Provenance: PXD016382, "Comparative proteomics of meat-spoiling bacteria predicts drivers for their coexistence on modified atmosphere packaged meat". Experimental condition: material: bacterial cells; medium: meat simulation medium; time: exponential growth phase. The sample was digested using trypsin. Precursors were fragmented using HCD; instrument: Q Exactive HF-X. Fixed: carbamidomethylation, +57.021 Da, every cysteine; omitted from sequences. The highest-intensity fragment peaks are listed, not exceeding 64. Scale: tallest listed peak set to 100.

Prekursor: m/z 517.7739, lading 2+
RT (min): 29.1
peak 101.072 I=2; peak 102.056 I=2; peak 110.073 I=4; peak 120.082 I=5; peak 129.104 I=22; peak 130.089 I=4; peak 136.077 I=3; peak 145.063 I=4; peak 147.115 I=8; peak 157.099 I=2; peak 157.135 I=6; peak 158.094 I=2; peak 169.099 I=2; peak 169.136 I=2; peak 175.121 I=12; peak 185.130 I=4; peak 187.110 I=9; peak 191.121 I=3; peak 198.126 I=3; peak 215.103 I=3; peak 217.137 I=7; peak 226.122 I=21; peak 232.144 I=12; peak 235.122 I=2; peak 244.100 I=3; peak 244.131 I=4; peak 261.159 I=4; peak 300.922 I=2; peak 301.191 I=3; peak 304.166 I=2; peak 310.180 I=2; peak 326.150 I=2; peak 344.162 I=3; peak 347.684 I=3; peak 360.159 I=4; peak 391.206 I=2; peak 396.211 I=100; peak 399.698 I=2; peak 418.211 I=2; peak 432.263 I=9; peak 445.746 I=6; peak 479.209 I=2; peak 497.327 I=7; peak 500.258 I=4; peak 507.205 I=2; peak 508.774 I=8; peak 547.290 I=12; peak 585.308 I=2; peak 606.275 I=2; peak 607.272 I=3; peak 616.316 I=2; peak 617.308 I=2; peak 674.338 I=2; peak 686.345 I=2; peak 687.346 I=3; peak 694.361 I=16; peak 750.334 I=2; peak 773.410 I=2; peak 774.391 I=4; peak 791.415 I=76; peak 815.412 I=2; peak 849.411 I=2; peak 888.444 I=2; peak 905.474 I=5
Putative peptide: GSVPFDKER
Confidence: 0.99
Modified residues: none; Molecular formula: C45H71N13O15; Bond coverage: 7 of 8; Protein: 3-oxoacyl-[acyl-carrier-protein] synthase 2 (fabF, A0AAW9K1L4); Species: Carnobacterium maltaromaticum
Peak annotations:
peak 101.072 I=2 none; peak 102.056 I=2 imm E; peak 110.073 I=4 none; peak 120.082 I=5 imm F; peak 129.104 I=22 none; peak 130.089 I=4 none; peak 136.077 I=3 none; peak 145.063 I=4 b_2; peak 147.115 I=8 none; peak 157.099 I=2 none; peak 157.135 I=6 none; peak 158.094 I=2 y_1-17; peak 169.099 I=2 SV-18 internal; peak 169.136 I=2 none; peak 175.121 I=12 y_1; peak 185.130 I=4 none; peak 187.110 I=9 SV internal; peak 191.121 I=3 none; peak 198.126 I=3 none; peak 215.103 I=3 none; peak 217.137 I=7 none; peak 226.122 I=21 b_3-18; peak 232.144 I=12 none; peak 235.122 I=2 none; peak 244.100 I=3 none; peak 244.131 I=4 b_3; peak 261.159 I=4 none; peak 300.922 I=2 none; peak 301.191 I=3 none; peak 304.166 I=2 y_2; peak 310.180 I=2 none; peak 326.150 I=2 none; peak 344.162 I=3 none; peak 347.684 I=3 y_5^2+; peak 360.159 I=4 PFD internal; peak 391.206 I=2 none; peak 396.211 I=100 y_6^2+; peak 399.698 I=2 none; peak 418.211 I=2 none; peak 432.263 I=9 y_3; peak 445.746 I=6 y_7^2+; peak 479.209 I=2 none; peak 497.327 I=7 none; peak 500.258 I=4 none; peak 507.205 I=2 none; peak 508.774 I=8 none; peak 547.290 I=12 y_4; peak 585.308 I=2 none; peak 606.275 I=2 none; peak 607.272 I=3 none; peak 616.316 I=2 none; peak 617.308 I=2 none; peak 674.338 I=2 none; peak 686.345 I=2 none; peak 687.346 I=3 none; peak 694.361 I=16 y_5; peak 750.334 I=2 none; peak 773.410 I=2 y_6-18; peak 774.391 I=4 y_6-17; peak 791.415 I=76 y_6; peak 815.412 I=2 none; peak 849.411 I=2 none; peak 888.444 I=2 none; peak 905.474 I=5 none